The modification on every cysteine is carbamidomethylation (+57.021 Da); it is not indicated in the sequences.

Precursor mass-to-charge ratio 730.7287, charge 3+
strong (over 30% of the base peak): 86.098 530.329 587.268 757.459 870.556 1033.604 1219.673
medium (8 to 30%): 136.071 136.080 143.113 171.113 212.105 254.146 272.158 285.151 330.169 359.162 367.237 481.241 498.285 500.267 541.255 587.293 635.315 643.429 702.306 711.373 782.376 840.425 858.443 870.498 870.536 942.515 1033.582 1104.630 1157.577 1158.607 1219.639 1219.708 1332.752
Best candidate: AVTLDPNFLDAYINLGNVLK - 0.99
Modifications: none; Elemental formula: C101H160N24O30; Precursor error: -4.1 ppm; Matched intensity: 59%; Bonds covered: 11 of 19; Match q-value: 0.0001; From protein: UDP-N-acetylglucosamine--peptide N-acetylglucosaminyltransferase 110 kDa subunit (OGT, O15294); Location: 217-236; Observed mass: 2189.164 Da; Residues whose order the peaks leave open: A1-V2, L4-D5, P6-N7, N14-L15, G16-K20
Ions assigned: 530.33 y5; 757.46 y7; 870.54 y8; 1033.60 y9; 1104.63 y10; 1219.67 y11; 1332.75 y12; 171.11 b2; 272.16 b3; 500.27 b5; 711.37 b7; 858.44 b8; 1157.58 b11; 254.15 b3-H2O; 367.24 b4-H2O; 840.43 b8-H2O; 212.11 internal PN; 330.17 internal TLD; 86.10 Imm-L/I

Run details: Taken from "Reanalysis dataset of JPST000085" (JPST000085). The analysed material came from Homo sapiens. The sample: strain: 585A1 induced pluripotent stem cell line; material: cells. enzyme=trypsin. Instrument: TripleTOF 5600.